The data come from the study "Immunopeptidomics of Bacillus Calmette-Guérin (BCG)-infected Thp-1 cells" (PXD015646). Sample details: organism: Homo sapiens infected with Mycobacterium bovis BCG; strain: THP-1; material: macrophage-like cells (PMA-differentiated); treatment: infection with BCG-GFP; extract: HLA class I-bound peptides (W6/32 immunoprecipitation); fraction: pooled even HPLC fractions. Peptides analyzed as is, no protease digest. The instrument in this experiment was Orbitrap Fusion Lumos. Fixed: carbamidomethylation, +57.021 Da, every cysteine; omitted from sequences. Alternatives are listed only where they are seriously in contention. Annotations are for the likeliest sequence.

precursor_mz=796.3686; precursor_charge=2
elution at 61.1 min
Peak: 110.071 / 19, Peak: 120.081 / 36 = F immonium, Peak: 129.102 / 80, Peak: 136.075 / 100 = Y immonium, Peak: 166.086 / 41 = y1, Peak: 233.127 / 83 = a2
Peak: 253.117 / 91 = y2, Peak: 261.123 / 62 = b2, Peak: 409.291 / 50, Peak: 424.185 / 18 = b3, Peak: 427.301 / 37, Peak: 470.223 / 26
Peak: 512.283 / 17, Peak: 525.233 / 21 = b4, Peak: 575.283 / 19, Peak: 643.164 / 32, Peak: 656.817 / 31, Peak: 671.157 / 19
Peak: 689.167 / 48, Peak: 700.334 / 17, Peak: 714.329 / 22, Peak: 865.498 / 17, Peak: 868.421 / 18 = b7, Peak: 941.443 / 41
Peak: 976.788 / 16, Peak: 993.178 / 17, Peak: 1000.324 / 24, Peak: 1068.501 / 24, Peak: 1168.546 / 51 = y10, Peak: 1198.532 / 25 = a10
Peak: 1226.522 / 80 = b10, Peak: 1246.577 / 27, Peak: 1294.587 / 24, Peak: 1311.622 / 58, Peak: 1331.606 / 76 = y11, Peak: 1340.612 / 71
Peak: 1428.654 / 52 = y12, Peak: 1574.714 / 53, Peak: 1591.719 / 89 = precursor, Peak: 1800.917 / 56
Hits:
* YPYTSQKDNELSF (confident)
PTMs: none | Monoisotopic mass: 1590.7202 Da | Error: +1.5 ppm | Explained intensity: 50% | Bonds covered: 8 of 12 | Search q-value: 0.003 | Protein: ABI gene family member 3 (ABI3, Q9P2A4) | Protein positions: 317-329 | Neutral mass: 1590.723 Da | Order not fixed by the main ion series: S5-K7, D8-E10